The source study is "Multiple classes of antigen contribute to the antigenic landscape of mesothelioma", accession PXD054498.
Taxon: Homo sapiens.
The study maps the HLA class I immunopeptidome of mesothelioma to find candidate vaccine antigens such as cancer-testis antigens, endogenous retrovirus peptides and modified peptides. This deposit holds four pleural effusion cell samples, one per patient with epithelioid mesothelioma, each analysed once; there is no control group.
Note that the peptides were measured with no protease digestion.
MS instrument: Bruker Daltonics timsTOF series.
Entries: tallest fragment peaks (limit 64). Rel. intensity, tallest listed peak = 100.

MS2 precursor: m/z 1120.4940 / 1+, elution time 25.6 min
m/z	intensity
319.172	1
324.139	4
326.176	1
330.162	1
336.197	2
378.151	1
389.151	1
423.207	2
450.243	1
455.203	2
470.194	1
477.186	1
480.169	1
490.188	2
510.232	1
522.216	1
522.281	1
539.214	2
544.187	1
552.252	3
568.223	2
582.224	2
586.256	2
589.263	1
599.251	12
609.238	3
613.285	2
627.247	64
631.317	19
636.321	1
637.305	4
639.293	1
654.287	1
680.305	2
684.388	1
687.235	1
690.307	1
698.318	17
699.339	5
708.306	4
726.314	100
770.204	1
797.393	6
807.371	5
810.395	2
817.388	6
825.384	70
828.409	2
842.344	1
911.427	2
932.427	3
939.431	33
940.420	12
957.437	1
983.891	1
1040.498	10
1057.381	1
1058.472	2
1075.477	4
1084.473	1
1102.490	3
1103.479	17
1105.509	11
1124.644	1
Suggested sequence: STDWHVVNY (near certain)
Modifications: none
Molecular formula: C51H69N13O16
Matched intensity: 82%
Protein: Dedicator of cytokinesis protein 11 (DOCK11, Q5JSL3)
Location: 109-117
Protein's organism: Homo sapiens
Neutral mass: 1119.487 Da
Interpreted peaks:
| m/z | ion |
|---|---|
| 631.317 | y5 |
| 817.388 | y6 |
| 932.427 | y7 |
| 490.188 | b4 |
| 627.247 | b5 |
| 726.314 | b6 |
| 825.384 | b7 |
| 939.431 | b8 |
| 609.238 | b5-H2O |
| 708.306 | b6-H2O |
| 807.371 | b7-H2O |
| 599.251 | a5 |
| 698.318 | a6 |
| 797.393 | a7 |
| 911.427 | a8 |
| 1102.490 | precursor-H2O |
| 1103.479 | precursor-NH3 |
| 324.139 | int. WH |
| 336.197 | int. HVV |
| 423.207 | int. WHV |
| 450.243 | int. HVVN |
| 522.281 | int. WHVV |
| 940.420 | b8 iso1 |